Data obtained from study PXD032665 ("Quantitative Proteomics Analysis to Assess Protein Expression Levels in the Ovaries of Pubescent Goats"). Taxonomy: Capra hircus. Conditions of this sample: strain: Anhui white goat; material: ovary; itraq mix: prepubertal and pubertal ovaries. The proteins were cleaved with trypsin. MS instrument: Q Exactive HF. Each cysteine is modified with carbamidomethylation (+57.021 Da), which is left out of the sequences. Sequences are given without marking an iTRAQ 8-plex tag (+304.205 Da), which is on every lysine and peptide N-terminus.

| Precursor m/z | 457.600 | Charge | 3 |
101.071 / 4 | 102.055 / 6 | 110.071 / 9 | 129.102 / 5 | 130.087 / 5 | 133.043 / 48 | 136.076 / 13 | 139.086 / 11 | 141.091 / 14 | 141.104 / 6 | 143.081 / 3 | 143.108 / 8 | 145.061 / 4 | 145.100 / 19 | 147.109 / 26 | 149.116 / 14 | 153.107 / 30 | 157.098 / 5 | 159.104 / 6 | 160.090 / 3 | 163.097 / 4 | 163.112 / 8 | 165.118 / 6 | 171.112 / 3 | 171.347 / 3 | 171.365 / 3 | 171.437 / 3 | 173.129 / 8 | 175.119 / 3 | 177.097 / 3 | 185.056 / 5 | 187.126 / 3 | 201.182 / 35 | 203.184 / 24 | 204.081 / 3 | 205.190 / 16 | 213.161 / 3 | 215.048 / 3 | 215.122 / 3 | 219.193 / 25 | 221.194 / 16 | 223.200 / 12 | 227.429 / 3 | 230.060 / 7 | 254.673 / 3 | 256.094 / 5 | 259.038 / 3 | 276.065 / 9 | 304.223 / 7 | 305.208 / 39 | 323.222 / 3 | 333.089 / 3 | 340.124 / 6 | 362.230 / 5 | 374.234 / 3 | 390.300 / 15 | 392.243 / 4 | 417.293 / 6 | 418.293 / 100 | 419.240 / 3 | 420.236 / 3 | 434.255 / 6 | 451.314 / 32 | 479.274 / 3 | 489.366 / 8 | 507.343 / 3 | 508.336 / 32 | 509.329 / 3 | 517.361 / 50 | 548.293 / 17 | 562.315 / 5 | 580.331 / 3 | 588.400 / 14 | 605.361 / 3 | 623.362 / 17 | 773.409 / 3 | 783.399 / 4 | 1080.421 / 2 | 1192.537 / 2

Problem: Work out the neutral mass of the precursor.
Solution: The m/z less the proton mass (1.00728), all multiplied by 3, is 1369.778 Da.

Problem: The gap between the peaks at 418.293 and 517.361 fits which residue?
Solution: For a gap of 99.068, the match is valine (V), with residue mass 99.068.

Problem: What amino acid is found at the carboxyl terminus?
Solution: K (lysine).

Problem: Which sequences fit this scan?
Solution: IVACDGK
Confidence in the match: confident

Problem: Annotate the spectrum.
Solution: 133.043 is C(cam) immonium, 254.673 is y2²⁺, 305.208 is whole tag, 390.300 is a1, 418.293 is b1, 451.314 is y1, 489.366 is a2, 508.336 is y2, 517.361 is b2, 588.400 is b3, 605.361 is y3-H2O, 623.362 is y3, 783.399 is y4

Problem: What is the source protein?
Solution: Transcription initiation factor IIA subunit 2 (GTF2A2, A0A8C2QWR1), residues 95 to 101; the same sequence is also encoded elsewhere (other genes: 1).